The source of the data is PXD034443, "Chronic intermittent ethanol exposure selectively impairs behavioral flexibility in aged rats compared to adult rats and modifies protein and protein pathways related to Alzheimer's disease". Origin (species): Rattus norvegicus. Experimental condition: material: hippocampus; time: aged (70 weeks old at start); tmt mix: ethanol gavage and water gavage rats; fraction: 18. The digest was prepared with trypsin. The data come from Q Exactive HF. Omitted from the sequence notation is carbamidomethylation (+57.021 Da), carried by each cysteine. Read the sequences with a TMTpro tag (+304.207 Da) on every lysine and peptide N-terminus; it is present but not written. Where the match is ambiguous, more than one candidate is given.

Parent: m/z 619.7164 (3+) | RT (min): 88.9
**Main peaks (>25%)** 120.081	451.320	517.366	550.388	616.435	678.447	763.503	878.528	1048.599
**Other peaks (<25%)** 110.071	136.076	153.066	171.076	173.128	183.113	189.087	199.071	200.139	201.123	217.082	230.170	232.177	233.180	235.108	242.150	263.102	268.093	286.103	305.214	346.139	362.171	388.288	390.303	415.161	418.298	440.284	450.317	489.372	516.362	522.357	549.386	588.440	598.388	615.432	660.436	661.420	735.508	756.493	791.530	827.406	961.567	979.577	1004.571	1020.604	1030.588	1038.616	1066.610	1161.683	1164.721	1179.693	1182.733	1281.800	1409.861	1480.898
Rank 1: LVVFDTSLQVK [firm]
Chemical formula: C74[13C]14H147N15[15N]4O23
Monoisotopic mass: 1856.1268 Da
Mass error: +0.3 ppm
Share of listed intensity explained: 85%
Cleavages seen: 10 of 10
Protein match: 5'-AMP-activated protein kinase subunit gamma-1 (Prkag1, P80385)
Residues: 47-57
Order not fixed by the main ion series: none
Matched peaks: 451.32 (y1) | 550.39 (y2) | 678.45 (y3) | 791.53 (y4) | 418.30 (b1) | 517.37 (b2) | 616.44 (b3) | 763.50 (b4) | 878.53 (b5) | 979.58 (b6) | 1066.61 (b7) | 1179.69 (b8) | 660.44 (y3-H2O) | 661.42 (y3-NH3) | 961.57 (b6-H2O) | 1048.60 (b7-H2O) | 1161.68 (b8-H2O) | 390.30 (a1) | 489.37 (a2) | 588.44 (a3) | 735.51 (a4) | 1038.62 (a7) | 171.08 (internal TS-H2O) | 173.13 (internal SL-CO) | 183.11 (internal SL-H2O) | 189.09 (internal TS) | 199.07 (internal DT-H2O) | 201.12 (internal SL) | 217.08 (internal DT) | 235.11 (internal FD-CO) | 242.15 (internal LQ) | 263.10 (internal FD) | 362.17 (internal VFD) | 120.08 (immonium F) | 305.21 (cleaved tag)